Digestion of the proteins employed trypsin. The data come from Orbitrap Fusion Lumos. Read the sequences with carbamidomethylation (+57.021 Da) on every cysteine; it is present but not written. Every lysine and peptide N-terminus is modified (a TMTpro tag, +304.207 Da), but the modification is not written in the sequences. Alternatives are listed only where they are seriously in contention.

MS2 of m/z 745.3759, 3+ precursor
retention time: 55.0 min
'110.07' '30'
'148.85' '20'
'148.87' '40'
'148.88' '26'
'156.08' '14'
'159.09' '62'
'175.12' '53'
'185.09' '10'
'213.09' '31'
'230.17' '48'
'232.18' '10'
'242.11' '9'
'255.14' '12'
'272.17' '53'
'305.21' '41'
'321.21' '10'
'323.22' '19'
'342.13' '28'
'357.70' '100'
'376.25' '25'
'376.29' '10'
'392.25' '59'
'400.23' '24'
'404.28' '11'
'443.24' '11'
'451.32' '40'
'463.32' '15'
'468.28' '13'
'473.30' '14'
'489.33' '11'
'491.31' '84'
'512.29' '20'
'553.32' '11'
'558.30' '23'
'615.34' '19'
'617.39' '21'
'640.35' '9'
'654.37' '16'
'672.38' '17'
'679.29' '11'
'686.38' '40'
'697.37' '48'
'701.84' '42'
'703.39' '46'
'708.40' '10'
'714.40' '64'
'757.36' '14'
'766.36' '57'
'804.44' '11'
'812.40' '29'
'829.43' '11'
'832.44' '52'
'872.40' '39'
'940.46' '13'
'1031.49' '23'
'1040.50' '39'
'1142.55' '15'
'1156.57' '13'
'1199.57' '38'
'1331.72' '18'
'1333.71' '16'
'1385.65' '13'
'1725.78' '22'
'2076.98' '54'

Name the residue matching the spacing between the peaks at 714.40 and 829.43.
Peak-to-peak difference 115.03; matches aspartate (D), residue mass 115.03.

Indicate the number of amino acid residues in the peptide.
The peptide is 17 residues long.

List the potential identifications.
SVPDEWGTTQDGQTRPR (confidence 99%)

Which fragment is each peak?
W immonium (159.09) | y1 (175.12) | internal-PD-CO (185.09) | internal-PD (213.09) | y2-NH3 (255.14) | y2 (272.17) | whole tag (305.21) | internal-PDE (342.13) | y6++ (357.70) | b1 (392.25) | internal-GQTR (443.24) | a2 (463.32) | b2-H2O (473.30) | b2 (491.31) | y4-NH3 (512.29) | y5-NH3 (640.35) | y6-NH3 (697.37) | y12++ (701.84) | b4 (703.39) | y6 (714.40) | y13-H2O++ (757.36) | y13++ (766.36) | a5 (804.44) | y7-NH3 (812.40) | y7 (829.43) | b5 (832.44) | y15++ (872.40) | y8-NH3 (940.46) | y10-NH3 (1142.55) | y11-NH3 (1199.57) | y12-NH3 (1385.65) | y15-H2O (1725.78)